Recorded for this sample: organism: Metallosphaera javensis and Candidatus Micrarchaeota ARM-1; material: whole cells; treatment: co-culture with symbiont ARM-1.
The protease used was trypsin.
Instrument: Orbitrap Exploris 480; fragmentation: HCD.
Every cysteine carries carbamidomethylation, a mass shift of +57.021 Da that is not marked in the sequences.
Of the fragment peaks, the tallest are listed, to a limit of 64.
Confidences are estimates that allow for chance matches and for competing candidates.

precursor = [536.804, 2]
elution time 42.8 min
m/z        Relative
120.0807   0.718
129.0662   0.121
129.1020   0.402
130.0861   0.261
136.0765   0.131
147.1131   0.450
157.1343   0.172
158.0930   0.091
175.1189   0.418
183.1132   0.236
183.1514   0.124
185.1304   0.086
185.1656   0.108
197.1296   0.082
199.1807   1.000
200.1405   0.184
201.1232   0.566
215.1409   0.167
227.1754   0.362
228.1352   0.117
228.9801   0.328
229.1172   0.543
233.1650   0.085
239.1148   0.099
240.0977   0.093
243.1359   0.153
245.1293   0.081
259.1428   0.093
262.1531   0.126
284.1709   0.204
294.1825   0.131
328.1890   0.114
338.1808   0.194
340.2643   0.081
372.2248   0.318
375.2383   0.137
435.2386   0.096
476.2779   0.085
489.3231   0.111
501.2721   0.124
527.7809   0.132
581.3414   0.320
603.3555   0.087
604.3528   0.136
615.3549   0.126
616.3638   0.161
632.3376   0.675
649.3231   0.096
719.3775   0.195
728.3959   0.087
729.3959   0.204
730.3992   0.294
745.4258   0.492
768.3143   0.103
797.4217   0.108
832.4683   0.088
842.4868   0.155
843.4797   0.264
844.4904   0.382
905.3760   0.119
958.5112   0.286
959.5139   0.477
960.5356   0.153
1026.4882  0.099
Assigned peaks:
158.0930 → y1-NH3
175.1189 → y1
201.1232 → a2
229.1172 → b2
328.1890 → b3
632.3376 → y5
728.3959 → y6-NH3
745.4258 → y6
844.4904 → y7
959.5139 → y8
Putative peptide: IDVISEQLR [very strong, 99%]
Modifications: none | Calculated mass: 1071.5924 Da | Explained intensity: 27% | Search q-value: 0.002 | Measured neutral mass: 1071.593 Da | Order not shown by the fragments: S5-L8